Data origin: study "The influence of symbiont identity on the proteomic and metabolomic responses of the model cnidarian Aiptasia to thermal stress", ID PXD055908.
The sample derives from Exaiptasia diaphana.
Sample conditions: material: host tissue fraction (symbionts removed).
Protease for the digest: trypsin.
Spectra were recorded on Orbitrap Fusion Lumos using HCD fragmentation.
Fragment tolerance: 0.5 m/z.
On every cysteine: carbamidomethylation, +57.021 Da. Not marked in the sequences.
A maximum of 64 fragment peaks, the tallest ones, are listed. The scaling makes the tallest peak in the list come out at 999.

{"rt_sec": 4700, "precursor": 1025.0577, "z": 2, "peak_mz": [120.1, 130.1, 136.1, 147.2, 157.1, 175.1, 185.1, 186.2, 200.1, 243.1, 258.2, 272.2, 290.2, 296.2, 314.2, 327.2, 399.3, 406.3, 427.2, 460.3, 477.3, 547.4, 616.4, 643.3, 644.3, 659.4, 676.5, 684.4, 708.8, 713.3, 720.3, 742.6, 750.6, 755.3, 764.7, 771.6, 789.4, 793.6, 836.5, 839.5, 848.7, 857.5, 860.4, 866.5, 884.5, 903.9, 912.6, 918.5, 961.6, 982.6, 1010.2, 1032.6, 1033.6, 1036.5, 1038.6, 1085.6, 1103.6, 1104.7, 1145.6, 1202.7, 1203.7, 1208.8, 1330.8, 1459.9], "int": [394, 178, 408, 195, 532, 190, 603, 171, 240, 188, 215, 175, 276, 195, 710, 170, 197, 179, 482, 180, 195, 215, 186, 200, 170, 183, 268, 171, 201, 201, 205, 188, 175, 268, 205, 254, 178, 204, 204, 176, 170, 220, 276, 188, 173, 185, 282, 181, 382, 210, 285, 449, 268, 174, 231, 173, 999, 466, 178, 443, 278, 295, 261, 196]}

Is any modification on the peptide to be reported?
No modification to report.

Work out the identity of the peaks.
m/z 147.2: y1
m/z 460.3: y4
m/z 547.4: y5
m/z 676.5: y6
m/z 789.4: y7
m/z 860.4: y8
m/z 961.6: y9
m/z 1032.6: y10
m/z 1103.6: y11
m/z 1202.7: y12
m/z 1330.8: y13
m/z 1459.9: y14
m/z 185.1: b2
m/z 314.2: b3
m/z 427.2: b4
m/z 130.1: y1-NH3
m/z 243.1: y2-NH3
m/z 659.4: y6-NH3
m/z 1085.6: y11-H2O
m/z 296.2: b3-H2O
m/z 157.1: a2
m/z 399.3: a4
m/z 918.5: a8
m/z 136.1: Imm-Y
m/z 1033.6: y10 13C
m/z 1104.7: y11 13C
m/z 1203.7: y12 13C

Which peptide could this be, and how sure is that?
{"AIEIYEQVAATAIESSILK": 0.99}

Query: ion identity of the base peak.
Peak at m/z 1103.6, assigned y11: the last 11 residues (AATAIESSILK), charge 1+.